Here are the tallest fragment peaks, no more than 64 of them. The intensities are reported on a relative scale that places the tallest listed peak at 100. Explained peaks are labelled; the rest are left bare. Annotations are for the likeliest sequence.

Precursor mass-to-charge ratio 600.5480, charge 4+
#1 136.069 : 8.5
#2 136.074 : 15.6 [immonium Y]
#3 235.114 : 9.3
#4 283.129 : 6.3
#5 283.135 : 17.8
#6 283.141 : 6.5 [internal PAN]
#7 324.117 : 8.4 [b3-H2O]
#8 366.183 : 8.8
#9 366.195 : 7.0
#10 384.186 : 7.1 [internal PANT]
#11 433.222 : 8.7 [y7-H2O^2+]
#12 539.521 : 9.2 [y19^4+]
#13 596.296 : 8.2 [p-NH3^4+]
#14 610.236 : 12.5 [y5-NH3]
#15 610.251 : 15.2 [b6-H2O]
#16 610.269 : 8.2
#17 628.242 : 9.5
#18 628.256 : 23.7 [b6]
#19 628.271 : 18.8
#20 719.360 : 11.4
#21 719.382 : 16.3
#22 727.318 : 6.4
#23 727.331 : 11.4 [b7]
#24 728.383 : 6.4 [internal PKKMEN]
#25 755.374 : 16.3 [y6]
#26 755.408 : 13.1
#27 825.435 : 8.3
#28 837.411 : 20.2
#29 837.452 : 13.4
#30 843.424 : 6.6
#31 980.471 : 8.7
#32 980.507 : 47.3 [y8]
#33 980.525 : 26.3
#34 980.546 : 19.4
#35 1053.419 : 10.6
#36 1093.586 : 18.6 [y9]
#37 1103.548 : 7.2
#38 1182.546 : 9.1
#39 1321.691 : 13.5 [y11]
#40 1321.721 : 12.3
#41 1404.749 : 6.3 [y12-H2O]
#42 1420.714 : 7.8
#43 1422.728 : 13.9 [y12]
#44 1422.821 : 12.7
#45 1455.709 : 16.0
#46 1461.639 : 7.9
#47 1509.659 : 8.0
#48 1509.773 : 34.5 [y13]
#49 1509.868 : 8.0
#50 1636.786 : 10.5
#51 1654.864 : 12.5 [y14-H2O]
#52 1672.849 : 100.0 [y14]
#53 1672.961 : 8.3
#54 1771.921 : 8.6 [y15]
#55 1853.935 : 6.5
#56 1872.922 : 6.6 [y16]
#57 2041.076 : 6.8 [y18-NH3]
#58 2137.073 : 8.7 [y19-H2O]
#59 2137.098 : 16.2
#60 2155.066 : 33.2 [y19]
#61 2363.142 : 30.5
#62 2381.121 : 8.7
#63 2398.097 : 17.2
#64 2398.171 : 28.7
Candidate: EDPANTVYSTVEIPKKMENPH
Match probability: 0.99
PTMs: none
Formula: C104H163N27O36S
Theoretical neutral mass: 2398.1475 Da
Precursor mass error: +6.4 ppm
Cleavages seen: 10 of 20
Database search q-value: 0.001
Protein match: SLAM family member 7 (SLAMF7, Q9NQ25)
Organism: Homo sapiens
Measured neutral mass: 2398.163 Da
Residues the ladder does not order: E1-D2, P3-N5, V11-E12, P14-K15, K16-H21

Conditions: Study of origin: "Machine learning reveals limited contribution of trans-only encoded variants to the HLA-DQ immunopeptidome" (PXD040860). Origin (species): Homo sapiens. Proteolytic digestion was not part of the sample preparation. Acquired on TripleTOF 5600.